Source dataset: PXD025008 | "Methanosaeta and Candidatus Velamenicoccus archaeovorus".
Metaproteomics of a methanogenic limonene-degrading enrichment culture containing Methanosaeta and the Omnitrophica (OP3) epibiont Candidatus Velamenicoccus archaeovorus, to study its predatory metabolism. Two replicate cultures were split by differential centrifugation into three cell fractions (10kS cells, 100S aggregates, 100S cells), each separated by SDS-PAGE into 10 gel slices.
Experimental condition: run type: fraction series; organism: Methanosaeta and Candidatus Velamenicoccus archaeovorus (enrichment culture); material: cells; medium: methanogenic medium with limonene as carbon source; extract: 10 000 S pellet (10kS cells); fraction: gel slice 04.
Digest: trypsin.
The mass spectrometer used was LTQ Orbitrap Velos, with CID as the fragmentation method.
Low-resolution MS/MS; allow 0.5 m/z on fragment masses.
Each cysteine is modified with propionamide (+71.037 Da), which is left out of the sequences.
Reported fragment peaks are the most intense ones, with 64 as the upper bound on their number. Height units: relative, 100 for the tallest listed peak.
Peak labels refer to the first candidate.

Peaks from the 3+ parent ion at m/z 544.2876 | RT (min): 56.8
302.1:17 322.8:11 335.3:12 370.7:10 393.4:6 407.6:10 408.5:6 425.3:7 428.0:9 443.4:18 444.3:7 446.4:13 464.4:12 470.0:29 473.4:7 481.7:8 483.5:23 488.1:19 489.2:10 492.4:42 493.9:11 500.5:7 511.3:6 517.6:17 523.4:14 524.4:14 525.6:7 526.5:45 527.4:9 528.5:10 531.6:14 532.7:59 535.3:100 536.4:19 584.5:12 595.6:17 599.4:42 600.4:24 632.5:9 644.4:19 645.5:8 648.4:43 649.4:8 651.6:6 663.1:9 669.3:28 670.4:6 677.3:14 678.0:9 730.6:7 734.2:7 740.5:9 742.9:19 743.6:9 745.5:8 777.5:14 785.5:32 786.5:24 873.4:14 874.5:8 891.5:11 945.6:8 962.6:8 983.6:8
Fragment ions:
464.4,y4
535.3,y5 +A
648.4,y6 +I
777.5,y7 +E
891.5,y8 +N
962.6,y9 +A
481.7,y9 2+
595.6,y11 2+ +VQ
669.3,b6
740.5,b7 +A
370.7,b7 2+
428.0,b8 2+ +N
983.6,b9 +E
492.4,b9 2+
584.5,b11 2+ +IA
425.3,b4-NH3
523.4,b5-H2O
483.5,b9-H2O 2+
742.9,b14 2+ or y14-H2O 2+
536.4,y5 13C
649.4,y6 13C
670.4,b6 13C
Putative peptide: QISLVQANEIADAMK
Est. probability: 99%
Modified residues: none
Molecular formula: C69H119N19O24S
Theoretical neutral mass: 1629.8396 Da
Share of listed intensity explained: 41%
Backbone bonds with an ion: 7 of 14
Neutral mass: 1629.841 Da
Order not fixed by the main ion series: Q1-L4, V5-Q6, D12-K15